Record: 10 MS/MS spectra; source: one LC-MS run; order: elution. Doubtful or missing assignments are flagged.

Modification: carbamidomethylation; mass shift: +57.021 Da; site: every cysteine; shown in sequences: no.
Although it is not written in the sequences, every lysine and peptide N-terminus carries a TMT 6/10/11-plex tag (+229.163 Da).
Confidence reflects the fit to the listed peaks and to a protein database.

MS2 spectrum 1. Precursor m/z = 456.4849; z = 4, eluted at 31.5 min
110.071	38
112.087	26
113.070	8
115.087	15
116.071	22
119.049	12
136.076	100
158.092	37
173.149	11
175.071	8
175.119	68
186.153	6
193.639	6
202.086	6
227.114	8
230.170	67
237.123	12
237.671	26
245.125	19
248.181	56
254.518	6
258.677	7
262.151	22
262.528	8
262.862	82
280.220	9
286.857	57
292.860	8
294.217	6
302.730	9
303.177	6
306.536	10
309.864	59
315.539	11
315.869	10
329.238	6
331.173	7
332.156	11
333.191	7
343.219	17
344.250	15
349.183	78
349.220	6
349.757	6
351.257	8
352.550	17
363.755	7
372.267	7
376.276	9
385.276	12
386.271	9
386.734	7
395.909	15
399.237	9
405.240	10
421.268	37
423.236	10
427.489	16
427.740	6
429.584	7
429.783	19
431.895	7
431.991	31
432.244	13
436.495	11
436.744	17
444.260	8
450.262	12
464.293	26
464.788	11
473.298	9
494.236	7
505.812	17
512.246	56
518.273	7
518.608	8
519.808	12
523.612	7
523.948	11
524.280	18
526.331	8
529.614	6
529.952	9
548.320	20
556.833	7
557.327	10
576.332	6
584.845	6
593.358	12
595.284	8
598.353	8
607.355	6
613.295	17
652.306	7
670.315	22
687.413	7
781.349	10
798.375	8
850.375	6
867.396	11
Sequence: KRDS[Phospho]QGTYSSR [0.99]
Theoretical neutral mass: 1821.9140 Da; Protein match: 182 kDa tankyrase-1-binding protein (TNKS1BP1, Q9C0C2); Organism: Homo sapiens; Neutral mass: 1821.910 Da
Peak labels:
Imm-R-NH3	112.087
Imm-Y	136.076
y1-NH3	158.092
internal-SS	175.071
y1	175.119
tag ion	230.170
y2-NH3	245.125
y2	262.151
b3^3	286.857
b1^2	294.217
y3-H2O	331.173
y3-NH3	332.156
y3	349.183
b2-NH3^2	363.755
b2^2	372.267
b3-NH3^2	421.268
b3^2	429.783
precursor-H3PO4^4	431.991
precursor-H3PO4^4 iso1	432.244
b4-H3PO4^2	464.293
y4-H2O	494.236
y4	512.246
b6-H3PO4^2	556.833
y5-H2O	595.284
b7-H3PO4^2	607.355
y5	613.295
y6-H2O	652.306
y6	670.315
y7-NH3	781.349
y7	798.375
y8-H3PO4	867.396

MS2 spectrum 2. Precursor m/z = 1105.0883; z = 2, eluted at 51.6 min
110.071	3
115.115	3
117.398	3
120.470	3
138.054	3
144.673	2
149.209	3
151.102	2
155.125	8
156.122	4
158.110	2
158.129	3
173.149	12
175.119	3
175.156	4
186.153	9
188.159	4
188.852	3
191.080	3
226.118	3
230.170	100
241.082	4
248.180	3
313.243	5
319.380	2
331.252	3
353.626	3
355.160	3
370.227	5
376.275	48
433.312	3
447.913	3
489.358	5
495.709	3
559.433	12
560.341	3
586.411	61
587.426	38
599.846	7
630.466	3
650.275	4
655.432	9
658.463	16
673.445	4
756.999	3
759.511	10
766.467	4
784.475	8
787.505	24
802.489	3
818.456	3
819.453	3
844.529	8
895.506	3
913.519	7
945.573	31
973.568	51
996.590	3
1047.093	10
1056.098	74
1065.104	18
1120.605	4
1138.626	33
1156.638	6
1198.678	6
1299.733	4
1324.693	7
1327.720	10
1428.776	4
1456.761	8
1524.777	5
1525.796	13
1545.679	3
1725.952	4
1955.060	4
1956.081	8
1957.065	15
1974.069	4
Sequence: KAEGEPQEES[Phospho]PLK [0.99]
Theoretical neutral mass: 2208.1648 Da; Protein match: Bcl-2-associated transcription factor 1 (BCLAF1, Q9NYF8); Organism: Homo sapiens; Neutral mass: 2208.162 Da
Peak labels:
internal-PQ	226.118
tag ion	230.170
internal-EPQ	355.160
y1	376.275
y2	489.358
a1	559.433
y3	586.411
b1	587.426
b7^2	599.846
a2	630.466
y4-H3PO4	655.432
b2	658.463
a3	759.511
y5-H3PO4	784.475
b3	787.505
b4	844.529
y6-H3PO4	913.519
a5	945.573
b5	973.568
precursor-H3PO4^2	1056.098
y8-H3PO4	1138.626
b7	1198.678
a8	1299.733
y10-H3PO4	1324.693
b8	1327.720
a9	1428.776
b9	1456.761
y12-H3PO4	1524.777
b10-H3PO4	1525.796

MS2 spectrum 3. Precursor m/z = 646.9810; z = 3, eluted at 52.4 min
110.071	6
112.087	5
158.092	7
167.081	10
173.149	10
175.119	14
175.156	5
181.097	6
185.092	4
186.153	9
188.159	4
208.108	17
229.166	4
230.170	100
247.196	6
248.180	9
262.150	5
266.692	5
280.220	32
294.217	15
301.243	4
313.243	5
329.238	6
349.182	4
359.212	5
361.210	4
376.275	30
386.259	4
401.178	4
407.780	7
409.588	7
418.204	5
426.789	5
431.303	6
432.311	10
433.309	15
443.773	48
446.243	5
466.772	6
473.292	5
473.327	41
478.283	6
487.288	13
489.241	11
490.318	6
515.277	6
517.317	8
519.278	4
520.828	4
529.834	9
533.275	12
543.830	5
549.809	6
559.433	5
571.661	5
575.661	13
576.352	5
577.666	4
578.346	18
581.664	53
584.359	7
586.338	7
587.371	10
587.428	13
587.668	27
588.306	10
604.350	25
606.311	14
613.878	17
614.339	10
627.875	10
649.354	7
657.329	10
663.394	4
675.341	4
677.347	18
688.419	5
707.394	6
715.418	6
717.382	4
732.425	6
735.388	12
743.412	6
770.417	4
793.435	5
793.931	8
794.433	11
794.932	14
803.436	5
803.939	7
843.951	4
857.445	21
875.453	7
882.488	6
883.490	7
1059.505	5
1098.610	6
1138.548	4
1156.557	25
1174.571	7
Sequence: KPSDSLS[Phospho]VAS[Phospho]SSR [0.55]; alternatively KPSDS[Phospho]LSVAS[Phospho]SSR [0.35]
The fragments leave the site open.
Protein match: Protein FAM83B (FAM83B, Q5T0W9); Organism: Homo sapiens; Neutral mass: 1937.921 Da
Peak labels under the best match:
Imm-R-NH3	112.087
y1-NH3	158.092
y1	175.119
tag ion	230.170
y2	262.150
b1^2	294.217
y3	349.182
b3^2	386.259
y4-H3PO4	418.204
b4^2	443.773
b5-H2O^2	478.283
b5^2	487.288
y5-H3PO4	489.241
b6^2	543.830
a1	559.433
b7-H3PO4^2	578.346
b1	587.428
y6-H3PO4	588.306
b8-H3PO4^2	627.875
b9-H3PO4^2	663.394

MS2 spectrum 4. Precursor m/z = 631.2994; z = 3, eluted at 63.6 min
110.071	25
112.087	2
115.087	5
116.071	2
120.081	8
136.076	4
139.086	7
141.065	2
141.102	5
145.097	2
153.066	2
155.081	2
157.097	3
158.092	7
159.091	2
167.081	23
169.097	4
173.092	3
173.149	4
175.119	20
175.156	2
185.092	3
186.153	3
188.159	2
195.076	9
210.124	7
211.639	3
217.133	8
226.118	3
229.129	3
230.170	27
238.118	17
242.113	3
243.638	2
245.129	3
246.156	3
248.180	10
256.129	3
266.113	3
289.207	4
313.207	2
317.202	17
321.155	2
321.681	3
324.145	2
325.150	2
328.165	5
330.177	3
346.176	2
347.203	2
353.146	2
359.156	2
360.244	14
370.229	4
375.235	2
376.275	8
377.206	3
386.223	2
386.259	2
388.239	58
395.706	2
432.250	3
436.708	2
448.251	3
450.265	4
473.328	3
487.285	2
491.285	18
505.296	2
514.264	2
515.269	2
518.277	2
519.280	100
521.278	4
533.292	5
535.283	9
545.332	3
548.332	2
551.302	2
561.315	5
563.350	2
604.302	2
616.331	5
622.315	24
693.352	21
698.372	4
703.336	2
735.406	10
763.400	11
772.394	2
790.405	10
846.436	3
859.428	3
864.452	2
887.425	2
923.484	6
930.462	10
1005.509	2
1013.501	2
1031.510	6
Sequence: SAMPFTAS[Phospho]PASSTTAR [0.99]
Theoretical neutral mass: 1890.8750 Da; Protein match: PDZ and LIM domain protein 1 (PDLIM1, O00151); Organism: Homo sapiens; Neutral mass: 1890.876 Da
Peak labels:
Imm-R-NH3	112.087
Imm-F	120.081
internal-PA-CO	141.102
internal-TA-CO	145.097
internal-TA-H2O	155.081
y1-NH3	158.092
internal-PA	169.097
internal-TA	173.092
y1	175.119
internal-PF-CO	217.133
y2-NH3	229.129
tag ion	230.170
internal-PAS-H2O	238.118
internal-PF	245.129
y2	246.156
internal-PAS	256.129
a1	289.207
b1	317.202
internal-PFT-H2O	328.165
y3-NH3	330.177
internal-PFT	346.176
y3	347.203
a2	360.244
b2-H2O	370.229
b2	388.239
y8^2	395.706
y4	448.251
a3	491.285
b3	519.280
y5	535.283
y6-H2O	604.302
b4	616.331
y6	622.315
y7	693.352
a5	735.406
b5	763.400
y8-H2O	772.394
y8	790.405
b6-H2O	846.436
y9-H3PO4	859.428
b6	864.452
y10-H3PO4	930.462
y11-H3PO4	1031.510

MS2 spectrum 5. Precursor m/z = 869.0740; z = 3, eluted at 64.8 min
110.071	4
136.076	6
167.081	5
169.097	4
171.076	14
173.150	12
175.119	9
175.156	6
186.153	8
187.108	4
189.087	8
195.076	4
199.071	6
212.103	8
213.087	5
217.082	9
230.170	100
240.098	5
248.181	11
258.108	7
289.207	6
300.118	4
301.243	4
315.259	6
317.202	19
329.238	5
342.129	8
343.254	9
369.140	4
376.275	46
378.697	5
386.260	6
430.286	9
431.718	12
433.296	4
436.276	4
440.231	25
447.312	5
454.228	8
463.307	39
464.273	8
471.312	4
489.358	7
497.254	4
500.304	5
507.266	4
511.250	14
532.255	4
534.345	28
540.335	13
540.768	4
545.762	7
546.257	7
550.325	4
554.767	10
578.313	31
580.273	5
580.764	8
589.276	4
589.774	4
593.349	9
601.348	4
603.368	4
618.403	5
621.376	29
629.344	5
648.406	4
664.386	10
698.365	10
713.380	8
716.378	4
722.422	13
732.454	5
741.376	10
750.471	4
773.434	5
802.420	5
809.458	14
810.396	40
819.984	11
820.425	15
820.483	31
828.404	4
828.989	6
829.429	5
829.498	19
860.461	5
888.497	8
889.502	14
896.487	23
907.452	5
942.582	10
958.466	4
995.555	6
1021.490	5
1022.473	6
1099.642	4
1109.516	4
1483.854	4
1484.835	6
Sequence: SFNYS[Phospho]PNSSTSEVSSTSASK [0.98]
Theoretical neutral mass: 2604.1998 Da; Protein match: Regulation of nuclear pre-mRNA domain-containing protein 2 (RPRD2, Q5VT52); Organism: Homo sapiens; Neutral mass: 2604.200 Da
Peak labels:
Imm-Y	136.076
tag ion	230.170
a1	289.207
b1	317.202
y1	376.275
a2	436.276
y7-NH3^2	440.231
y2	463.307
b2	464.273
y3	534.345
b3	578.313
y4-H2O	603.368
y4	621.376
a4	713.380
y5	722.422
b4	741.376
y6	809.458
b5-H3PO4	810.396
y7	896.487
b6-H3PO4	907.452
y8	995.555
b7-H3PO4	1021.490

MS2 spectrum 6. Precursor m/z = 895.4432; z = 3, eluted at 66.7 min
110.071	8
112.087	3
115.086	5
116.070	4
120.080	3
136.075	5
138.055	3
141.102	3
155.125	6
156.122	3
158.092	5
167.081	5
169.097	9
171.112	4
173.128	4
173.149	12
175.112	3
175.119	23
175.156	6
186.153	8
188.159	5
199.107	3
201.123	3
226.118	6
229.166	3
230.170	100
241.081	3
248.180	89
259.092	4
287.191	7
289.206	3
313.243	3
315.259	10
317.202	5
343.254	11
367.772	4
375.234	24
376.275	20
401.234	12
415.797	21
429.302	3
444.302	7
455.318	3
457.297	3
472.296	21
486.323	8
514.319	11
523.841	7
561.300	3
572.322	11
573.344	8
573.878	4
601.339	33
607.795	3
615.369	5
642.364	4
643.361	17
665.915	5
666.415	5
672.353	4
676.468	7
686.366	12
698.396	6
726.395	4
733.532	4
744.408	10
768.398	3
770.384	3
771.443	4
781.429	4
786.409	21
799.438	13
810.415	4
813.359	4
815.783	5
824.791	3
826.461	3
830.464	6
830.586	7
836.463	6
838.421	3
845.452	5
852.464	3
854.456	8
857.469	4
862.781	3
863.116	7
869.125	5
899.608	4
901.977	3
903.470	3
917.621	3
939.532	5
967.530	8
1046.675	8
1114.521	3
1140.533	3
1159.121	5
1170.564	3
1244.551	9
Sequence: GNIETTS[Phospho]EDGQVFS[Phospho]PKK [0.90]; alternatively GNIETT[Phospho]SEDGQVFS[Phospho]PKK [0.10]
The fragments leave the site open.
Theoretical neutral mass: 2683.3116 Da; Protein match: Zinc finger CCCH domain-containing protein 13 (ZC3H13, Q5T200); Organism: Homo sapiens; Neutral mass: 2683.308 Da
Peak labels under the best match:
Imm-F	120.080
tag ion	230.170
b1	287.191
y1	376.275
b2	401.234
y3^2	415.797
a3	486.323
b3	514.319
y5-H3PO4^2	523.841
a4	615.369
b4	643.361
y8-H3PO4^2	665.915
y8-H3PO4^2 iso1	666.415
b5-H2O	726.395
y2	733.532
b5	744.408
y3	830.586
b6	845.452
precursor-H3PO4^3	862.781
precursor-H3PO4^3 iso1	863.116
y4-H3PO4	899.608
y5-H3PO4	1046.675

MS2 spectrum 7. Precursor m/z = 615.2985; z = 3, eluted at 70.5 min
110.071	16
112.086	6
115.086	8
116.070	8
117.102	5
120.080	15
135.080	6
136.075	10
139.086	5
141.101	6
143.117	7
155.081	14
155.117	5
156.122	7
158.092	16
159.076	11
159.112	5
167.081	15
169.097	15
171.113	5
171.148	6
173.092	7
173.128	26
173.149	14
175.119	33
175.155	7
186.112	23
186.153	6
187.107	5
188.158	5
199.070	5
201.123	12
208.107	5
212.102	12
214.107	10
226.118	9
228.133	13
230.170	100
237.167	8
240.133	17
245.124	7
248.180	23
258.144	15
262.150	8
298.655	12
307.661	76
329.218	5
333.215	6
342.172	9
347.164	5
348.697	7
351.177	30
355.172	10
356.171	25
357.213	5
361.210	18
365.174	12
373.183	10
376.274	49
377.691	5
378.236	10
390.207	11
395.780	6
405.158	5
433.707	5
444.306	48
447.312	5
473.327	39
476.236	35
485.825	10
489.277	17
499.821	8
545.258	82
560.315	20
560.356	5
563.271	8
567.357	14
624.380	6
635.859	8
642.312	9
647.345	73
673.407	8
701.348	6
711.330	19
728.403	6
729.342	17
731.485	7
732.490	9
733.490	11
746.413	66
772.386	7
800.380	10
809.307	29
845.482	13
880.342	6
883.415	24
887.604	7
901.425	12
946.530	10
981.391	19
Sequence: MDS[Phospho]PSATVVSAVQSR [0.95]
Theoretical neutral mass: 1842.8750 Da; Protein match: Keratin, type II cytoskeletal 80 (KRT80, Q6KB66); Organism: Homo sapiens; Neutral mass: 1842.874 Da
Peak labels:
Imm-R-NH3	112.086
y1-NH3	158.092
y1	175.119
tag ion	230.170
internal-VSA-H2O	240.133
y2-NH3	245.124
internal-VSA	258.144
y2	262.150
a1	333.215
internal-VVSA	357.213
b1	361.210
y3-NH3	373.183
y3	390.207
b2	476.236
y4	489.277
b3-H3PO4	545.258
y5	560.315
b4-H3PO4	642.312
y6	647.345
y7-H2O	728.403
b5-H3PO4	729.342
y7	746.413
b6-H3PO4	800.380
b5-H2O	809.307
y8	845.482
b6-H2O	880.342
b7-H3PO4	901.425
y9	946.530
b7-H2O	981.391

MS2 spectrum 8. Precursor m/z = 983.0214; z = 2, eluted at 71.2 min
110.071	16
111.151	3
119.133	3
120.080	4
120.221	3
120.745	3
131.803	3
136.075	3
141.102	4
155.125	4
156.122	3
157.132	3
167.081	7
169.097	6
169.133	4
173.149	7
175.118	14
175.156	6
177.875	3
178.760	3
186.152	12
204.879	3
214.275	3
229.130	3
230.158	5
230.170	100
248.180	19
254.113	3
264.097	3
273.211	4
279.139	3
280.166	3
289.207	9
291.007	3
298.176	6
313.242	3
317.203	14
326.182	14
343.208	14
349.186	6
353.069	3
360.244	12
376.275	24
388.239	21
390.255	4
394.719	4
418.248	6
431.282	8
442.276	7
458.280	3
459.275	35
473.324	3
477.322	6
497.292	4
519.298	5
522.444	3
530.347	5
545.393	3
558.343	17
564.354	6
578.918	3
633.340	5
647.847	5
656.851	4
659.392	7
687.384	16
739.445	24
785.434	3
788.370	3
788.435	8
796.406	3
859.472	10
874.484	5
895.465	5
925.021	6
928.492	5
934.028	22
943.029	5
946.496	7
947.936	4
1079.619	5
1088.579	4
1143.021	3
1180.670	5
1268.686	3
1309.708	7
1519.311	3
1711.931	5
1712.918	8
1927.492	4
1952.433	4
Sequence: SAAVETASLS[Phospho]PSLVPAR [0.95]
Theoretical neutral mass: 1964.0183 Da; Protein match: Protein CLEC16A (CLEC16A, Q2KHT3); Organism: Homo sapiens; Neutral mass: 1964.028 Da
Peak labels:
y1	175.118
y2-NH3	229.130
tag ion	230.170
internal-PSL-H2O	280.166
a1	289.207
internal-PSL	298.176
b1	317.203
y3-NH3	326.182
y3	343.208
a2	360.244
b2	388.239
a3	431.282
y4	442.276
b3	459.275
a4	530.347
b4	558.343
a5	659.392
b5	687.384
y7	739.445
b6	788.435
b7	859.472
b8-H2O	928.492
precursor-H3PO4^2	934.028
b8	946.496
y11-H3PO4	1079.619
y12-H3PO4	1180.670
y13-H3PO4	1309.708

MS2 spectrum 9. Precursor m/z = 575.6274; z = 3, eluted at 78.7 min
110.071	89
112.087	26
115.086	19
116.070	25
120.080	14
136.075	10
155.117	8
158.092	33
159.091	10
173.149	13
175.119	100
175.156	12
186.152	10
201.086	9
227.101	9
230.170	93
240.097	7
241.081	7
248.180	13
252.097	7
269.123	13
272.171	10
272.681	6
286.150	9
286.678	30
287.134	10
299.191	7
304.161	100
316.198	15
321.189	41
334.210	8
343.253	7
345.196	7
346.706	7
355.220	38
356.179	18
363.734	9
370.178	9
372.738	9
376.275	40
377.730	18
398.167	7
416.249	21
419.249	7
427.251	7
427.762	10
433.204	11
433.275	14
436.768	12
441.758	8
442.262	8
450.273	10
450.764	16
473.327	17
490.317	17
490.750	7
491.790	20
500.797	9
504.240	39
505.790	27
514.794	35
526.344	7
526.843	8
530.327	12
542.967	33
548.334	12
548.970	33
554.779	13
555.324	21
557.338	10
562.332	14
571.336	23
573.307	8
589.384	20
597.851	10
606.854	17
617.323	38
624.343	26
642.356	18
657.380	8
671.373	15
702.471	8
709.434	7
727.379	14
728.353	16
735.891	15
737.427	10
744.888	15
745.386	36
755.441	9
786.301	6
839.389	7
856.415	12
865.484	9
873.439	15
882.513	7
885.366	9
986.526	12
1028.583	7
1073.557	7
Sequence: WRS[Phospho]LQQLAEER [0.99]
Theoretical neutral mass: 1723.8610 Da; Protein match: Spectrin alpha chain, non-erythrocytic 1 (SPTAN1, Q13813); Organism: Homo sapiens; Neutral mass: 1723.860 Da
Peak labels:
Imm-R-NH3	112.087
y1-NH3	158.092
Imm-W	159.091
y1	175.119
tag ion	230.170
y2-H2O	286.150
b2^2	286.678
y2-NH3	287.134
y2	304.161
b3-H3PO4^2	321.189
b3^2	370.178
b4-H3PO4^2	377.730
b1	416.249
y3	433.204
b5-H3PO4^2	441.758
b5-H3PO4^2 iso1	442.262
b5^2	490.750
y4	504.240
b6-H3PO4^2	505.790
precursor-H3PO4^3	542.967
b6^2	554.779
b2-NH3	555.324
b7-H3PO4^2	562.332
b8-H3PO4^2	597.851
y5	617.323
y6-NH3	728.353
y6	745.386
y7-NH3	856.415
y7	873.439
b5-H3PO4	882.513
y8	986.526

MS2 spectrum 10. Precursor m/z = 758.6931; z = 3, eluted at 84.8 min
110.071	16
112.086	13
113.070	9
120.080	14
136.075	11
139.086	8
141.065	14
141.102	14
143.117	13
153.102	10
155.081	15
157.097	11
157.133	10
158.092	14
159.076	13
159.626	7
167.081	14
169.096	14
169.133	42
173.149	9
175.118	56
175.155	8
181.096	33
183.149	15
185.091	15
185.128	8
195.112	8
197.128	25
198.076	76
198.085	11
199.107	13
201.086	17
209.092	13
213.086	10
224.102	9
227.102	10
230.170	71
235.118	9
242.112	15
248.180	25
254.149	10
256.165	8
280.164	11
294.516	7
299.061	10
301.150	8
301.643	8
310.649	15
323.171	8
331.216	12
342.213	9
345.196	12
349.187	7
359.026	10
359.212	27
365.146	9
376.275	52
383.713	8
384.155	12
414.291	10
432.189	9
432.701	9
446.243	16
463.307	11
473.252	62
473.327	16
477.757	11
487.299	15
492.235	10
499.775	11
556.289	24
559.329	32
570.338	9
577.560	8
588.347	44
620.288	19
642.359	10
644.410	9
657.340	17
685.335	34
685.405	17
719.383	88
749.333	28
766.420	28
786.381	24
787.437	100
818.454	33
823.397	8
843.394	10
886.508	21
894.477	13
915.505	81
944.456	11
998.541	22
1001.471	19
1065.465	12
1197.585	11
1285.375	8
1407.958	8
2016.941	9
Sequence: ENM[Oxidation]ETGTGLT[Phospho]PVMTQALR [0.98]
Theoretical neutral mass: 2273.0636 Da; Protein match: Proline-rich protein 11 (PRR11, Q96HE9); Organism: Homo sapiens; Neutral mass: 2273.057 Da
Peak labels:
Imm-R-NH3	112.086
y1-NH3	158.092
y1	175.118
tag ion	230.170
internal-TQA	301.150
a1	331.216
y3-NH3	342.213
b1	359.212
internal-MTQA	432.189
b2	473.252
y4	487.299
y9-H3PO4^2	499.775
b3-CH4SO	556.289
y5-H2O	570.338
y5	588.347
b3	620.288
b4-CH4SO	685.335
y6	719.383
b4	749.333
b5-CH4SO	786.381
y7	818.454
y8	915.505
y9-H3PO4	998.541
b8-CH4SO	1001.471
b8	1065.465

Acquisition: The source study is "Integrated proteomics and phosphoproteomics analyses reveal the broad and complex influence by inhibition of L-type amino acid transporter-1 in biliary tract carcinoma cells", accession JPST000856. Taxonomy: Homo sapiens. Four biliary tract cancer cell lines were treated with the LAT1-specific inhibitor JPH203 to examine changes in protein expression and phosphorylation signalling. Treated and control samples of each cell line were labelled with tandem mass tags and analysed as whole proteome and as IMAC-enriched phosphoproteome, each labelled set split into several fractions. Sample conditions: strain: HuCCT1; material: biliary tract cancer cells; extract: IMAC phosphopeptide enrichment. Proteolysis: trypsin. Instrument of acquisition: Q Exactive.